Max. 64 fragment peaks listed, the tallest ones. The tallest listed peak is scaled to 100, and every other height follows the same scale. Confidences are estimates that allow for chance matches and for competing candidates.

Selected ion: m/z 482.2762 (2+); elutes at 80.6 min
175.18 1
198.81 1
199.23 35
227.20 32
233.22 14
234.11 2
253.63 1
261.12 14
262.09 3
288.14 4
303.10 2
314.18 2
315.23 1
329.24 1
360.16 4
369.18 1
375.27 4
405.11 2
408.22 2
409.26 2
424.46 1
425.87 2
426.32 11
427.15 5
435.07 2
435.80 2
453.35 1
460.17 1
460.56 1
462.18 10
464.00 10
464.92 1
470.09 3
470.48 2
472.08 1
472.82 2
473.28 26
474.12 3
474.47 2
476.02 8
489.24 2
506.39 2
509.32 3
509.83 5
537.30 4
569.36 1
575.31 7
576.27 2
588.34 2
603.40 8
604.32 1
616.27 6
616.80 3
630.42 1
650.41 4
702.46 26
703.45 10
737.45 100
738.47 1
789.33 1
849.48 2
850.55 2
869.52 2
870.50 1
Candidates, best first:
1) LISIENFK (very strong)
Theoretical neutral mass: 962.5437 Da | Precursor error: -6.0 ppm | Matched intensity: 50% | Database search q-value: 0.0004 | Protein: Clusterin-associated protein 1 (AB1Y20_018141, A0AB34JN67) | Position in protein: 21-28 | Order not shown by the fragments: N6-K8
Peaks accounted for:
y6	737.45
a2	199.23
b2	227.20
p-H2O^2	473.28
y5	650.41
y4	537.30
y7	850.55
y3	408.22
y6 13C	738.47

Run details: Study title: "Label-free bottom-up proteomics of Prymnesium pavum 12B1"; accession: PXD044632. Material from Prymnesium parvum was analysed. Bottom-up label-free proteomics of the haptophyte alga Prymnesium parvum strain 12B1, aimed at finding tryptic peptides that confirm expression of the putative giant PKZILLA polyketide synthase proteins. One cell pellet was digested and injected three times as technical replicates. The sample: strain: 12B1; material: lyophilized cell pellet; extract: tryptic peptides (urea/SDS lysate). Proteins were proteolysed with trypsin. Fragmentation by CID; spectra measured on Orbitrap Fusion. Low-resolution MS/MS; allow 0.5 m/z on fragment masses.